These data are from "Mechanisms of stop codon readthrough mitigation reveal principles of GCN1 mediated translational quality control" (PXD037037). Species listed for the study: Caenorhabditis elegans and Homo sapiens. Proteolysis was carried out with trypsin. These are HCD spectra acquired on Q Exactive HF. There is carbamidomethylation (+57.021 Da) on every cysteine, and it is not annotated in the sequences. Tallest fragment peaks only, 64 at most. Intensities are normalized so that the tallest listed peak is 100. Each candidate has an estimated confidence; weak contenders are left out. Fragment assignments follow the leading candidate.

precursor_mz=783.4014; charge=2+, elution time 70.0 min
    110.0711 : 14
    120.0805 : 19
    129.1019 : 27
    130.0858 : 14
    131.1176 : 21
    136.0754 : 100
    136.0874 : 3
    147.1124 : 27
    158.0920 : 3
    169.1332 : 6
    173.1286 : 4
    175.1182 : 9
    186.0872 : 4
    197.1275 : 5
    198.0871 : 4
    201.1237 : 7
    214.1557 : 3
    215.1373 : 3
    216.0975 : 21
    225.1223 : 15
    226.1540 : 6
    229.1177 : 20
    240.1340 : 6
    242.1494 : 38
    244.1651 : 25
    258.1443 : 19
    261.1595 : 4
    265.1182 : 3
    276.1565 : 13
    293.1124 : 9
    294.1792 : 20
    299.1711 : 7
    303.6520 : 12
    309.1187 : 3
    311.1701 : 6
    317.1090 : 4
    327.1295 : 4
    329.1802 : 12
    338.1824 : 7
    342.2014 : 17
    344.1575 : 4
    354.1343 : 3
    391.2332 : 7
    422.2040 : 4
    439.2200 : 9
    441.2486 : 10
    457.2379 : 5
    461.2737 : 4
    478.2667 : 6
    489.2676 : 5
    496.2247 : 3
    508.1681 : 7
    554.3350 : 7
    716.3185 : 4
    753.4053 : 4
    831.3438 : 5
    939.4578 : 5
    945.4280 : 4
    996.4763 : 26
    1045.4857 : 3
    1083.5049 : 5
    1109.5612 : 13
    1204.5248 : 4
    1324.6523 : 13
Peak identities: 120.0805 imm F; 129.1019 y1-H2O; 130.0858 y1-NH3; 147.1124 y1; 214.1557 a2; 225.1223 b2-NH3; 226.1540 y2-H2O; 242.1494 b2; 244.1651 y2; 299.1711 internal-QIG; 311.1701 b3-H2O; 329.1802 b3; 344.1575 internal-QSQ; 391.2332 y3; 457.2379 b4; 478.2667 y4; 939.4578 y8; 996.4763 y9; 1109.5612 y10; 1324.6523 y12
Best candidate: IQSQIGGEFQSFPK - 50% or LQSQIGGEFQSFPK - 50%
Measured neutral mass: 1564.788 Da